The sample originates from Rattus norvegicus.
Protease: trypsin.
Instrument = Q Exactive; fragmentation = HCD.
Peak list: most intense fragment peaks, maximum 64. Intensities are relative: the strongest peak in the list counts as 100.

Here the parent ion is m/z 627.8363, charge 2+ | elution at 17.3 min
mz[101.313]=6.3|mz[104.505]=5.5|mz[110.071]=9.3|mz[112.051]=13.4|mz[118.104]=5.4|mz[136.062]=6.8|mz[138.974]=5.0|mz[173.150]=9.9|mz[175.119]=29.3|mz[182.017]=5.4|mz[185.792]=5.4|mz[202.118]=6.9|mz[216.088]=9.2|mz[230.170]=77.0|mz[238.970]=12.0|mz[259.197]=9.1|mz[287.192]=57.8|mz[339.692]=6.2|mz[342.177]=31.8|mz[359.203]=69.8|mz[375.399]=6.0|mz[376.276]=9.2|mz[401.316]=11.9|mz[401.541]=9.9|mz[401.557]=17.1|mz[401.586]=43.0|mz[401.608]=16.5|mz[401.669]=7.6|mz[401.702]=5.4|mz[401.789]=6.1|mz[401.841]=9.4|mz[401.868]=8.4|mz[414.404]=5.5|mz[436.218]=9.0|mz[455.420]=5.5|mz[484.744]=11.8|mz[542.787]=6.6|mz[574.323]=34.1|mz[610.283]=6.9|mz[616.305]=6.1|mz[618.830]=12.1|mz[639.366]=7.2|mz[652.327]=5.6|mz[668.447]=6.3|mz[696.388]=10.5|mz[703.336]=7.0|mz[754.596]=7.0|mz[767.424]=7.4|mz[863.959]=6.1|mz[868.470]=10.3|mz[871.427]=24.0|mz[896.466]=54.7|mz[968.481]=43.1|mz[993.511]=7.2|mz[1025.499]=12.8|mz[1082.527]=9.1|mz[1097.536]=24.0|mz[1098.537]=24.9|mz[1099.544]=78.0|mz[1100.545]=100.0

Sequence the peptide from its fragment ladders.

The precursor sits at m/z 627.8363 with charge 2+, so the neutral mass is 1253.658 Da.

y series from the C-terminal end, starting value H2O + H+ (19.018):
y1 175.119: +156.101 = R
y3 359.203: +184.084 = possibly P + S (order not shown)
y? 616.305: +257.102 = possibly A + W, or C(+57.02) + P, or E + Q (order not shown)
y? 703.336: +87.031 = S
y? 871.427: +168.091 = possibly A + P (order not shown)
y? 968.481: +97.054 = P
MH+ - last y ion: 286.18 = G with the terminal +229.16

b series read N-terminus first; origin at a proton (1.007):
b1 287.192: +286.185 = G with the terminal +229.16
b? 639.366: +352.174 = a gap, not read here
b? 696.388: +57.022 = G
b? 767.424: +71.036 = A
b? 896.466: +129.042 = E
b? 993.511: +97.045 = P
The gap from the last b ion to the whole peptide (MH+, less water) is 243.14, which corresponds to possibly R + S (order not shown)

Given the precursor mass, the b ion at 993.511 and the y ion at 175.119 break bonds that are 87.04 apart: S

So far the sequence reads (+229.16)-GP(168.091 Da)SGAEPSR, with masses in place of the unread parts.

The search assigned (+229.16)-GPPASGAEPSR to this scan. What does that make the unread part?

168.091 Da is PA, whose residues add up to 168.090.
Whole peptide: calculated 1253.657 Da, measured 1253.658.

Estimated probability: 0.99
Peak assignments: 175.119 is y1; 359.203 is y3; 616.305 is y6; 703.336 is y7; 871.427 is y9; 436.218 is y9 2+; 968.481 is y10; 484.744 is y10 2+; 287.192 is b1; 639.366 is b5; 696.388 is b6; 767.424 is b7; 896.466 is b8; 993.511 is b9; 342.177 is y3-NH3; 259.197 is a1; 868.470 is a8; 618.830 is precursor-H2O 2+; 230.170 is tag ion